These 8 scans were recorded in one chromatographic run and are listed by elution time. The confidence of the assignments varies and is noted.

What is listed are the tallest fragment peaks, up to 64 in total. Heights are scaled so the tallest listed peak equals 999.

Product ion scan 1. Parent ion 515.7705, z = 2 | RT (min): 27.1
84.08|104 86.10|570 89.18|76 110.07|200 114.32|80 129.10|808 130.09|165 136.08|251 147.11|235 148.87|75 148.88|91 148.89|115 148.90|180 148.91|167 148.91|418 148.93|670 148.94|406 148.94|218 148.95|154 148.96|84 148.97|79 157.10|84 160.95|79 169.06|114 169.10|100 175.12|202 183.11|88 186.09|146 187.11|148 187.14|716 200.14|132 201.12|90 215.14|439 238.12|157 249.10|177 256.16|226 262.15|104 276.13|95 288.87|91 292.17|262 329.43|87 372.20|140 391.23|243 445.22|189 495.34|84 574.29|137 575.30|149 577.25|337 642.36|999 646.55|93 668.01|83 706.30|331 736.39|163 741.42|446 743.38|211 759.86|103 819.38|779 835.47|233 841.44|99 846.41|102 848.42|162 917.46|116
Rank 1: unknown

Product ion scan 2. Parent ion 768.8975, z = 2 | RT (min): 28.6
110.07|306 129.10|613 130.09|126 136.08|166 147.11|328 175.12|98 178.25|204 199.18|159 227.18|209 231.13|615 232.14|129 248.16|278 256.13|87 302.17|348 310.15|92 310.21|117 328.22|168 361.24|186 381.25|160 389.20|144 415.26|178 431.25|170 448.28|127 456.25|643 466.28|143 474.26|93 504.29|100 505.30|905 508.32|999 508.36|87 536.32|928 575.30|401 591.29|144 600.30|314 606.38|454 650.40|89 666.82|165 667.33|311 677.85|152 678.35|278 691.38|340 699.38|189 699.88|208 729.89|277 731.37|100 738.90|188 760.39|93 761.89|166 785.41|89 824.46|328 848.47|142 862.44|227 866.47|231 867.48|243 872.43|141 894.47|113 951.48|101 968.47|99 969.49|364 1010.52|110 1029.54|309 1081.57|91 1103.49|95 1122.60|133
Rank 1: not identified

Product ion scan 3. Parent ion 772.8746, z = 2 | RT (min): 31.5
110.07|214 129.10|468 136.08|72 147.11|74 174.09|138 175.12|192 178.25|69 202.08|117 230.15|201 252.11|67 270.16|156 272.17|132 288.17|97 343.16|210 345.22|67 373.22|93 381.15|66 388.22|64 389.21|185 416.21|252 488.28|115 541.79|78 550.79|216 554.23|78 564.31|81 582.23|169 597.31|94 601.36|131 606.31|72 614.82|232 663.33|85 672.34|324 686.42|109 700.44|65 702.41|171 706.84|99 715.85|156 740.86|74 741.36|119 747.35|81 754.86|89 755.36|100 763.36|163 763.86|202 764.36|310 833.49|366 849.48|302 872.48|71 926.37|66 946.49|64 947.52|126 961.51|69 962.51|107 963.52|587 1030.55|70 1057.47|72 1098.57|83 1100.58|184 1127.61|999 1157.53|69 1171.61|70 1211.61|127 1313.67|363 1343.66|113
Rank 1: unidentified

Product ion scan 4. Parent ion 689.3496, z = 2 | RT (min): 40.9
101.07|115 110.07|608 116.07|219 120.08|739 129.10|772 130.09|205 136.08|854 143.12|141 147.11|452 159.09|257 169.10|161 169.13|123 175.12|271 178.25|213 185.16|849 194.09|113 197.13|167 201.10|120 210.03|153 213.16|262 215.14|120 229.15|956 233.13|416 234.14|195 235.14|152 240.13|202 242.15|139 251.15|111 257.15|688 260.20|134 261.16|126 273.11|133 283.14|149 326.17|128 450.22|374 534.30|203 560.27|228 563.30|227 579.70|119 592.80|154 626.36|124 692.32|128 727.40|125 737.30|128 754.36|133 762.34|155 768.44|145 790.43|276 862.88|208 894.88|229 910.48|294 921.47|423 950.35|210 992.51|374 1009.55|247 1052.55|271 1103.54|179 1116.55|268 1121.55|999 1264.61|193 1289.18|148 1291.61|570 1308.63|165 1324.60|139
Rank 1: no confident match

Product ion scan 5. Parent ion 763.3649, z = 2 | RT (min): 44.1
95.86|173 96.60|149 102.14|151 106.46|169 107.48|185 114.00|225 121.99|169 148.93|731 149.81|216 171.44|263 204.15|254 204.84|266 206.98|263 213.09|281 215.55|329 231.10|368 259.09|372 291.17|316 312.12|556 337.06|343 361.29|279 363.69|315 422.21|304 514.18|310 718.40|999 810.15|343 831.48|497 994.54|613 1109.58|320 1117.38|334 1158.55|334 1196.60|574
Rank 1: unknown

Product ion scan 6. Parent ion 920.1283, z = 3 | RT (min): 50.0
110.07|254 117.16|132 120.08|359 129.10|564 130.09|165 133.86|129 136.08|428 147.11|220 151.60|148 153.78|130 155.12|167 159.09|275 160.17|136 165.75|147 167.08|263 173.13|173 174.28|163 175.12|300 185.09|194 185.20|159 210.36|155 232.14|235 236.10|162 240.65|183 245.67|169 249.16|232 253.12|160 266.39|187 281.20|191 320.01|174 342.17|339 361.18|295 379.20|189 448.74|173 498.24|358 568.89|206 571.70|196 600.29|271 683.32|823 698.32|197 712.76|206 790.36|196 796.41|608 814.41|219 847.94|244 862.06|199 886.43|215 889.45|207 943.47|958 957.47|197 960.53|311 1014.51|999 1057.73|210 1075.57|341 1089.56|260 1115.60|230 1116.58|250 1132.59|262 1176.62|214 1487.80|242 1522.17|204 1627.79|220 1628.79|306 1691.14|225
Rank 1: not identified

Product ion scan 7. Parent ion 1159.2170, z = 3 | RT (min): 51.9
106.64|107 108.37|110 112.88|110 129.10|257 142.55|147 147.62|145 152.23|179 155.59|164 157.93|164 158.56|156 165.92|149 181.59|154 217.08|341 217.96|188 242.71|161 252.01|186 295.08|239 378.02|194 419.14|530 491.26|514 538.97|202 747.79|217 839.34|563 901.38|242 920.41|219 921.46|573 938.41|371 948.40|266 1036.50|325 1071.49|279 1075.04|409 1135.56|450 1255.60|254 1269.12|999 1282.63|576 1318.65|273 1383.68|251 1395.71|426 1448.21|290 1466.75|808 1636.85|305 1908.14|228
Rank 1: no reliable match

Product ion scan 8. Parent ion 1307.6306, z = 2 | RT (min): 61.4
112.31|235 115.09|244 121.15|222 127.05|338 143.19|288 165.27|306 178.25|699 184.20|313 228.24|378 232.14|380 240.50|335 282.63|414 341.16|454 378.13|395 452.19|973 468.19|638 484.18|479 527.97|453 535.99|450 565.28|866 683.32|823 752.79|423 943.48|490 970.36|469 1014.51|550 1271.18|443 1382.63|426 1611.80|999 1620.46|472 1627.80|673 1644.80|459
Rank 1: unidentified

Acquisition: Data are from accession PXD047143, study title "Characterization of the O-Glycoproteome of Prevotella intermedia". The sample was taken from Prevotella intermedia ATCC 25611 = DSM 20706. Sample details: strain: ATCC 25611. The enzyme used for digestion was trypsin. Spectra were acquired on Orbitrap Fusion Lumos.